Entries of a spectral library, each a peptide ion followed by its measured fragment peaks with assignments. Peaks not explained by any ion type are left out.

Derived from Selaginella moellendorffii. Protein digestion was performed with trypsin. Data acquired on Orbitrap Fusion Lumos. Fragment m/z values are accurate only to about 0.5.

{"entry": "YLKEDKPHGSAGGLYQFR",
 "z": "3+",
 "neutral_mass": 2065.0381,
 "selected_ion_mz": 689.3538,
 "msms": [[635.3, 0.203, "y17^3"], [645.6, 0.127, "y12^2"], [649.4, 0.166, "b5"], [650.3, 0.090, "b5 isotope"], [709.8, 0.185, "y13^2"], [767.1, 0.291, "y14^2"], [831.5, 0.289, "y15^2"], [840.6, 0.119, "y7"], [895.8, 1.000, "y16^2"]]}
P(correct): 0.99

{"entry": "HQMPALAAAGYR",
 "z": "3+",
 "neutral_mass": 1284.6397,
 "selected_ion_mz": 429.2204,
 "msms": [[269.4, 0.049, "y5^2"], [304.9, 0.090, "y6^2"], [361.3, 0.047, "y7^2"], [375.5, 0.527, "b7^2"], [395.3, 0.556, "y3"], [396.3, 0.128, "y3 isotope"], [411.0, 1.000, "b8^2"], [446.5, 0.789, "b9^2"], [466.4, 0.410, "y4"], [467.3, 0.093, "y4 isotope"], [475.1, 0.122, "b10^2"], [537.4, 0.247, "y5"], [538.4, 0.075, "y5 isotope"], [548.4, 0.061, "b5-NH3"], [565.4, 0.105, "b5"], [608.4, 0.192, "y6"], [678.5, 0.158, "b6"], [679.5, 0.072, "b6 isotope"], [749.5, 0.133, "b7"], [750.5, 0.058, "b7 isotope"]]}
P(correct): 0.99

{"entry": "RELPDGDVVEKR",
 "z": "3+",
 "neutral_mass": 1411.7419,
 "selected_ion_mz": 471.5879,
 "msms": [[303.4, 0.250, "y2"], [315.9, 0.636, "y5^2"], [399.3, 0.245, "b3"], [401.8, 0.592, "y7^2"], [432.5, 0.554, "y3"], [459.4, 0.701, "y8^2"], [531.5, 0.820, "y4"], [532.4, 0.241, "y4 isotope"], [611.5, 0.544, "b5"], [612.5, 0.246, "b5 isotope"], [628.9, 0.147, "y11^2"], [630.6, 0.171, "y5"], [783.5, 1.000, "b7"], [784.5, 0.439, "b7 isotope"], [882.7, 0.332, "b8"], [883.6, 0.131, "b8 isotope"]]}
P(correct): 0.99

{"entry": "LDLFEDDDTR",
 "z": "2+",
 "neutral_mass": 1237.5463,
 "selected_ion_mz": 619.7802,
 "msms": [[276.2, 0.098, "y2"], [505.9, 1.000, "y8^2"], [600.6, 0.119, "b5-H2O"], [611.1, 0.845, "precursor-H2O^2"], [733.5, 0.099, "b6"], [750.5, 0.632, "y6"], [751.4, 0.167, "y6 isotope"], [897.6, 0.349, "y7"], [898.6, 0.132, "y7 isotope"], [963.6, 0.115, "b8"], [1010.7, 0.216, "y8"], [1011.8, 0.127, "y8 isotope"]]}
P(correct): 0.99